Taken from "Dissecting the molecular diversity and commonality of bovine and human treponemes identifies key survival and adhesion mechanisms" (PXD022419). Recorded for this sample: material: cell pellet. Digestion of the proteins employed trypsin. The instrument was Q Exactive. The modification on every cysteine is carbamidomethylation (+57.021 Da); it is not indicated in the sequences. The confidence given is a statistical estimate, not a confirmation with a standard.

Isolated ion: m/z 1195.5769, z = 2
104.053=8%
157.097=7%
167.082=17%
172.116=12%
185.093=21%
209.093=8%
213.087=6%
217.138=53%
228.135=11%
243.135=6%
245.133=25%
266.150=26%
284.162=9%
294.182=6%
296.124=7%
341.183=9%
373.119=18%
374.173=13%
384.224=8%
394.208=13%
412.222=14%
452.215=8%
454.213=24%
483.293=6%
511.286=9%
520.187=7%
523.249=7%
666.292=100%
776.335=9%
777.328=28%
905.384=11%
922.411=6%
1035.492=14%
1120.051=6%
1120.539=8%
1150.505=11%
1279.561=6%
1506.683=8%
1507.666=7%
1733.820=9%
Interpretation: MLEPSVGAVNLEDIQQPDCFK (confidence 99%)
PTMs: only the fixed ones | Formula: C103H164N26O35S2 | Error: +4.1 ppm | Intensity explained: 85% | Bonds covered: 11 of 20 | Measured neutral mass: 2389.139 Da | Order not shown by the fragments: M1-L2, P4-V6, G7-V9, N10-L11, P17-D18, F20-K21
Peak assignments: y2 (294.18); y3 (454.21); y5 (666.29); y7 (922.41); y8 (1035.49); y9 (1150.51); y10 (1279.56); y12 (1506.68); y15 (1733.82); b2 (245.13); b3 (374.17); y6-H2O (776.34); y6-NH3 (777.33); y7-NH3 (905.38); a2 (217.14); int(VG) (157.10); int(PS-H2O) (167.08); int(PS) (185.09); int(PD) (213.09); int(NL) (228.14); int(LE) (243.14); int(PSV-H2O) (266.15); int(PSV) (284.16); int(PSVG) (341.18); int(PDC) (373.12); int(PSVGA) (412.22); int(PSVGAV) (511.29); int(PDCF) (520.19); imm(M) (104.05)